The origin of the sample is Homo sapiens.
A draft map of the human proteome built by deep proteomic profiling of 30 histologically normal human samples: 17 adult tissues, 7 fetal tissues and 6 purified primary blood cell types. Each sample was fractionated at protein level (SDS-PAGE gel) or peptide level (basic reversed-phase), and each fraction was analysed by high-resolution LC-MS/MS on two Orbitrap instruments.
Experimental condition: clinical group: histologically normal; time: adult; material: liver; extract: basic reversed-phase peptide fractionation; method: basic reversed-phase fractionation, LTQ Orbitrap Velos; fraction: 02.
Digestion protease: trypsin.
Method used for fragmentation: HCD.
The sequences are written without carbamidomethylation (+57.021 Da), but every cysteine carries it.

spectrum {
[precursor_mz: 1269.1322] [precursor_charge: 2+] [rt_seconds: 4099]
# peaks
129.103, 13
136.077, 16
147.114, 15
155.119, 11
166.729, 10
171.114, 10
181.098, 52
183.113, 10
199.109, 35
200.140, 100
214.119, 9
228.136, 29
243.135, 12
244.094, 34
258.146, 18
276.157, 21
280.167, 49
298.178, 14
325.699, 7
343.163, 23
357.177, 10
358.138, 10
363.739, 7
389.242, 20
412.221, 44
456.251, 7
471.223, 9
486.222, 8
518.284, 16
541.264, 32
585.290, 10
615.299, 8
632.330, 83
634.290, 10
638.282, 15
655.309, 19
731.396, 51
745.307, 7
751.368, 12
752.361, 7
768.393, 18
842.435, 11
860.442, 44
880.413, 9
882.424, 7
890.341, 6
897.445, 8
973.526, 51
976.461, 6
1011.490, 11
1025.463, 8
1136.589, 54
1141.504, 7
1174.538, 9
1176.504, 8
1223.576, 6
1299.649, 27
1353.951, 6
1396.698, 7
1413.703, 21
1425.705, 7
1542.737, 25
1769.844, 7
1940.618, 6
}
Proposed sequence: NIPTVNENLENYYLEVNQ(deam)LEK
Estimated probability: 98%
Modified residues: deamidation on Q18
Error: +6.5 ppm
Cleavages seen: 14 of 20
Protein match: Lumican (LUM, P51884)
Location: 268-288
Taxon: Homo sapiens
Stretches of unproven order: N1-I2, P3-E7, N8-L9
Ion assignments: 147.114 = y1 +K; 276.157 = y2 +E; 389.242 = y3 +L; 518.284 = y4 +Q(deam); 632.330 = y5 +N; 731.396 = y6 +V; 860.442 = y7 +E; 973.526 = y8 +L; 1136.589 = y9 +Y; 1299.649 = y10 +Y; 1413.703 = y11 +N; 1542.737 = y12 +E; 228.136 = b2 +NI; 768.393 = b7; 129.103 = y1-H2O; 258.146 = y2-H2O; 615.299 = y5-NH3; 842.435 = y7-H2O; 751.368 = b7-NH3; 200.140 = a2; 171.114 = internal-PT-CO; 181.098 = internal-PT-H2O; 199.109 = internal-PT; 214.119 = internal-VN; 243.135 = internal-LE; 244.094 = internal-NE; 280.167 = internal-PTV-H2O; 298.178 = internal-PTV; 343.163 = internal-VNE; 357.177 = internal-ENL; 358.138 = internal-NEN; 412.221 = internal-PTVN; 471.223 = internal-NENL; 486.222 = internal-ENLE; 541.264 = internal-PTVNE; 655.309 = internal-PTVNEN; 136.077 = immonium Y